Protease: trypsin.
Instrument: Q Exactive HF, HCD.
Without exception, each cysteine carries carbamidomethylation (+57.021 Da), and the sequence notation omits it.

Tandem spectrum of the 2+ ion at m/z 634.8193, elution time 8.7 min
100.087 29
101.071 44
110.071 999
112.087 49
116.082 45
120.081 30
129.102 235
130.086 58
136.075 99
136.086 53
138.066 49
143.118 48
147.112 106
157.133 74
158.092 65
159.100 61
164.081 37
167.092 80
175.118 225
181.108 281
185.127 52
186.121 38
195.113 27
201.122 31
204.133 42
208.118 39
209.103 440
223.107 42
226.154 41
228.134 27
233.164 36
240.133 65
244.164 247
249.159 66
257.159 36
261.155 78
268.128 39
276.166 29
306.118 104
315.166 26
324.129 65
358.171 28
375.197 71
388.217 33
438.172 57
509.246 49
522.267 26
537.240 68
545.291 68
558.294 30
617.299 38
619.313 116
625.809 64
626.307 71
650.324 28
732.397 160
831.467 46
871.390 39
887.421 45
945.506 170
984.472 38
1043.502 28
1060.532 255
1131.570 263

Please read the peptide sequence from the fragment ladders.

Neutral precursor mass: 1267.624 Da, from m/z 634.8193 at charge 2+.

y series, C-terminal end first, starting from the mass of water plus a proton (19.018):
y1 175.118: +156.100 = R
y2 276.166: +101.048 = T
y? 619.313: +343.147 = a stretch of undetermined residues
y? 732.397: +113.084 = L/I
y? 831.467: +99.070 = V
y? 945.506: +114.039 = N
y? 1060.532: +115.026 = D
y? 1131.570: +71.038 = A
Whole peptide (MH+) minus the last y ion: 137.06 = H

From the N-terminus, the b series, with one proton (1.007) as its origin:
b2 209.103: +208.096 = a gap that could be A + H
b3 324.129: +115.026 = D
b4 438.172: +114.043 = N
b5 537.240: +99.068 = V
b6 650.324: +113.084 = L/I

That gives HADNVL<gap 343.147>TR; these steps do not settle the rest. I and L are not distinguished.

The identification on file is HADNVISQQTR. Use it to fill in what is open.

343.147: SQQ, 343.149 by calculation
The whole peptide comes to 1267.627 Da, against 1267.624 measured.

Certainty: very strong
Ion assignments: 101.071 = immonium Q, 110.071 = immonium H, 112.087 = immonium R-NH3, 158.092 = y1-NH3, 175.118 = y1, 181.108 = a2, 201.122 = internal-IS, 209.103 = b2, 276.166 = y2, 306.118 = b3-H2O, 324.129 = b3, 358.171 = internal-QQT, 438.172 = b4, 509.246 = a5, 537.240 = b5, 619.313 = y5, 625.809 = precursor-H2O^2, 626.307 = precursor-NH3^2, 650.324 = b6, 732.397 = y6, 831.467 = y7, 945.506 = y8, 1043.502 = y9-NH3, 1060.532 = y9, 1131.570 = y10